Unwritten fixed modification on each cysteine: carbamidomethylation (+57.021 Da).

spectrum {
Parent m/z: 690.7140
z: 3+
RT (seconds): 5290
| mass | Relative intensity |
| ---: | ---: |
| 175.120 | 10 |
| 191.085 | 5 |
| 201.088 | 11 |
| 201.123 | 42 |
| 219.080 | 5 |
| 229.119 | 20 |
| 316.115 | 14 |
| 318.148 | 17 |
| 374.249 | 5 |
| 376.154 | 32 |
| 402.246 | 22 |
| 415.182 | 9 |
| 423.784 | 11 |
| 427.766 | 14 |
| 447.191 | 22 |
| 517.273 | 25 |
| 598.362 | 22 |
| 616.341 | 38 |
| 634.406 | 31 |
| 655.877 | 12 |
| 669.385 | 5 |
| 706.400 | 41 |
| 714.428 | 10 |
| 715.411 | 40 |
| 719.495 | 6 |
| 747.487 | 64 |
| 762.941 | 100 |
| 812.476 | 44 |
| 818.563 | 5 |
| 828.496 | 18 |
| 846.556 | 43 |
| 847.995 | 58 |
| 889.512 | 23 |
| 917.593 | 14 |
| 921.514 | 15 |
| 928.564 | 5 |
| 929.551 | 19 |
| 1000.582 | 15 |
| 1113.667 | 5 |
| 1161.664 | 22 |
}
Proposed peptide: DIM(+15.99)AVITDLLDILARPER - 99%
Mods: oxidation on M3
Formula: C90H156N24O29S
Theoretical neutral mass: 2069.1191 Da
Precursor mass error: +0.5 ppm
Explained intensity: 53%
Bonds covered: 9 of 17
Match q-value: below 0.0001
Precursor neutral mass: 2069.120 Da
Order taken from the database: D1-I2, L9-D11, I12-E17
Annotated peaks: 175.120 (y1+), 191.085 (int M(+15.99)A-CO), 201.123 (a2+), 219.080 (int M(+15.99)A), 229.119 (b2+), 318.148 (int M(+15.99)AV), 376.154 (b3+), 427.766 (y7++), 447.191 (b4+), 598.362 (y10++), 655.877 (y11++), 669.385 (prec-CH4SO+++), 706.400 (y12++), 762.941 (y13++), 812.476 (y14++), 847.995 (y15++), 889.512 (y16-CH4SO++), 921.514 (y16++)

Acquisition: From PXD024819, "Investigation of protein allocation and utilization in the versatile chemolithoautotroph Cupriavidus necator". The sample was sourced from Cupriavidus necator H16. Sample conditions: strain: H16 (DSM 428); genome: GCA_000009285.2; material: whole cells; setting: chemostat steady state; medium: minimal medium, ammonium limitation (fructose carbon source); dilution rate: 0.25 per hour. Digestion of the proteins employed trypsin. Instrument used: Q Exactive HF. Fragmentation used: HCD.